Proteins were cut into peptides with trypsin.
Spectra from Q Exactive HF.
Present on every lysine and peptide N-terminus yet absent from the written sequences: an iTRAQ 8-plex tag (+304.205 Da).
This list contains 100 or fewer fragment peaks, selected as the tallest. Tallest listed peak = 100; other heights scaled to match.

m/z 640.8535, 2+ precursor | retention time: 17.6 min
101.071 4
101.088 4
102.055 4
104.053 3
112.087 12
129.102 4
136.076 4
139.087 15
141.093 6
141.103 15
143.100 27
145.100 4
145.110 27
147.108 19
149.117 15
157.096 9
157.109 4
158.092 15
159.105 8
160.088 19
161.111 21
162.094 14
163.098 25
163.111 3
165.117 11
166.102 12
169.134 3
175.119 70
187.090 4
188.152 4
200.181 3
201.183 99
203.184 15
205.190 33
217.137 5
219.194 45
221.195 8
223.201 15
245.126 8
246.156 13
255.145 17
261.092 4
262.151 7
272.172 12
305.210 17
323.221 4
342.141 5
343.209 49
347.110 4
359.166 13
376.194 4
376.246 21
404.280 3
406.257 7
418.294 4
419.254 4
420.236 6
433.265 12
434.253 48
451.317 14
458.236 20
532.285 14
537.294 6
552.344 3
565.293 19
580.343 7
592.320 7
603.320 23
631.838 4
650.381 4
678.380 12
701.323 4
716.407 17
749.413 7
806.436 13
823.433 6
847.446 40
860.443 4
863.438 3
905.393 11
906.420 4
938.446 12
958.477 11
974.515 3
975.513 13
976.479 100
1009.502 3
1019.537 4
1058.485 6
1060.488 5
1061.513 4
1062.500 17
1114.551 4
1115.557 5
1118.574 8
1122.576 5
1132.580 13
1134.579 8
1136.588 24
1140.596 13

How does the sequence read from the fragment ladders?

With a charge of 2+, the precursor at m/z 640.8535 amounts to 1279.692 Da as a neutral molecule.

y series, C-terminal residue first, counted from water plus a proton (19.018):
y1 175.119: +156.101 = R
y2 262.151: +87.032 = S
y3 376.194: +114.043 = N
y ion 532.285: +156.091 = maybe R, or G + V; order not shown
y ion 603.320: +71.035 = A
y ion 716.407: +113.087 = L/I
y ion 847.446: +131.039 = M
Whole peptide (MH+) minus the last y ion: 433.25 = E with the terminal +304.21

The b ladder begins at 1.007 (a proton) and is read from the N-terminus:
b1 434.253: +433.246 = E with the terminal +304.21
b2 565.293: +131.040 = M
b3 678.380: +113.087 = L/I
b4 749.413: +71.033 = A
b5 806.436: +57.023 = G
b7 1019.537: +213.101 = maybe N + V; order not shown
Final b -> MH+ less water: 243.15 = maybe R + S; order not shown

The complement of y 376.194 lies 99.08 from b 806.436: V

The spectrum matches EMLAGVNSR, whose calculated mass is 1279.686 Da. Note that the steps do not separate L from I.

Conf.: fairly high
Fragment assignments: 102.055 imm E | 104.053 imm M | 112.087 imm R-NH3 | 157.109 y1-H2O | 158.092 y1-NH3 | 175.119 y1 | 245.126 y2-NH3 | 262.151 y2 | 305.210 tag ion | 359.166 y3-NH3 | 376.194 y3 | 406.257 a1 | 434.253 b1 | 458.236 y4-NH3 | 532.285 y5 | 537.294 a2 | 565.293 b2 | 603.320 y6 | 631.838 prec-H2O++ | 650.381 a3 | 678.380 b3 | 716.407 y7 | 749.413 b4 | 806.436 b5 | 847.446 y8 | 1019.537 b7